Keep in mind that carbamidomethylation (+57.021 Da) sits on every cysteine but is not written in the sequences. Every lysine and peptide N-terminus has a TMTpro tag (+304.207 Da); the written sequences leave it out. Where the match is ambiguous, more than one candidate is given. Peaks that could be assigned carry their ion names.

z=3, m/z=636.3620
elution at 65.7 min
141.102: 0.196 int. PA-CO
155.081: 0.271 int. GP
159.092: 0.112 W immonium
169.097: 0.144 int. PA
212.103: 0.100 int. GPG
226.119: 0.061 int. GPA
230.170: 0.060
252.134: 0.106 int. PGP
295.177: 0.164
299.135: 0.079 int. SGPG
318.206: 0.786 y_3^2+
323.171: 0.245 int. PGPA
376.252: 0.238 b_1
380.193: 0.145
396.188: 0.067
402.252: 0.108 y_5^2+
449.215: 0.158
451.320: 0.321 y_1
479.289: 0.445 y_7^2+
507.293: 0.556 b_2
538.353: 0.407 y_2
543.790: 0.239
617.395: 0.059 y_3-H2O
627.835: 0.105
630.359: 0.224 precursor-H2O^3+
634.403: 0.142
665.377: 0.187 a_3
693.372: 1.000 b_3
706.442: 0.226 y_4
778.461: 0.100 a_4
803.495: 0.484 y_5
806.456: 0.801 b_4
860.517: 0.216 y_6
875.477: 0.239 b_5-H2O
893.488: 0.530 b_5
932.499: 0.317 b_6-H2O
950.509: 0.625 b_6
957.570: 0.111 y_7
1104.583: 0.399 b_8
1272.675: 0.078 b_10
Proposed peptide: AMWISGPGPAPSK (0.99)
PTMs: only the fixed ones
Chemical formula: C75[13C]14H141N17[15N]4O22S
Theoretical neutral mass: 1906.0632 Da
Bond coverage: 12 of 12
Termini: one end was not made by the enzyme
Order not fixed by the main ion series: none

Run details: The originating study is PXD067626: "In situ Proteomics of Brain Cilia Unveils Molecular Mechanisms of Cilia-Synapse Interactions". The material is from Mus musculus. Proximity biotinylation with an Arl13b-TurboID knock-in mouse was used to map the proteome of primary cilia in brain and compare it with kidney cilia. Streptavidin-enriched biotinylated proteins from TurboID and control tissues were quantified by multiplexed TMTpro proteomics after high-pH fractionation. The sample: extract: streptavidin-enriched biotinylated proteins; fraction: fraction 11. Proteolysis: trypsin. The method of fragmentation was HCD.